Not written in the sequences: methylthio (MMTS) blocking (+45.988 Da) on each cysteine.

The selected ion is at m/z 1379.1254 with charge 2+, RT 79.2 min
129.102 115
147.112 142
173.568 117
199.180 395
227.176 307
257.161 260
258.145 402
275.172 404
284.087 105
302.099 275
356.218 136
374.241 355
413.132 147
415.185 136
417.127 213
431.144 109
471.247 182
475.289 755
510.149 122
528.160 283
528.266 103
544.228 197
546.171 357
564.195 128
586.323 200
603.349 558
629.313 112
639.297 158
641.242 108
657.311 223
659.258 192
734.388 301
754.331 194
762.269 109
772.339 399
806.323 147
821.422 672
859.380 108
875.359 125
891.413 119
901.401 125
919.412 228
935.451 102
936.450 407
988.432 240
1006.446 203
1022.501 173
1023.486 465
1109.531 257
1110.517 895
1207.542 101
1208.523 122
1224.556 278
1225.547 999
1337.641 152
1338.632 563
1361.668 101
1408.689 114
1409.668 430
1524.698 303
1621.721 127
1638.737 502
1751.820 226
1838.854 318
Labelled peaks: 129.102: y1-H2O, 147.112: y1, 199.180: a2, 227.176: b2, 257.161: y2-H2O, 258.145: y2-NH3, 275.172: y2, 284.087: EDG-H2O internal, 302.099: EDG internal, 356.218: b3, 374.241: y3, 415.185: LEDG internal, 417.127: DGED internal, 431.144: EDGE internal, 471.247: b4, 475.289: y4, 528.266: b5, 586.323: y5-NH3, 603.349: y5, 629.313: a6, 639.297: b6-H2O, 657.311: b6, 734.388: y6, 754.331: b7-H2O, 772.339: b7, 821.422: y7, 891.413: a8, 901.401: b8-H2O, 919.412: b8, 936.450: y8, 988.432: b9-H2O, 1006.446: b9, 1023.486: y9, 1110.517: y10, 1207.542: y11-H2O, 1208.523: y11-NH3, 1225.547: y11, 1338.632: y12, 1409.668: y13, 1524.698: y14, 1621.721: y15-NH3, 1638.737: y15, 1751.820: y16, 1838.854: y17
Proposed peptide: LLEDGEDFSLNDALDSSN(deam)SMQTVQK (0.98)
Mods: deamidation on N18; Calculated monoisotopic mass: 2756.2335 Da; Precursor error: +1.0 ppm; Cleavages seen: 23 of 24; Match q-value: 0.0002; From protein: Keratin, type I cytoskeletal 18 (Krt18, P05784); Location: 376-400; Organism: Mus musculus; Precursor neutral mass: 2756.236 Da; Residues the ladder does not order: none

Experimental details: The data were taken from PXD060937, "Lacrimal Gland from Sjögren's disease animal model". The sample was obtained from Mus musculus. Sample details: material: lacrimal gland; strain: BALB/c; health: healthy control; time: 38 weeks of age; extract: urea lysate, S-Trap tryptic digest. For digestion, trypsin was used. These are HCD spectra acquired on Orbitrap Fusion ETD.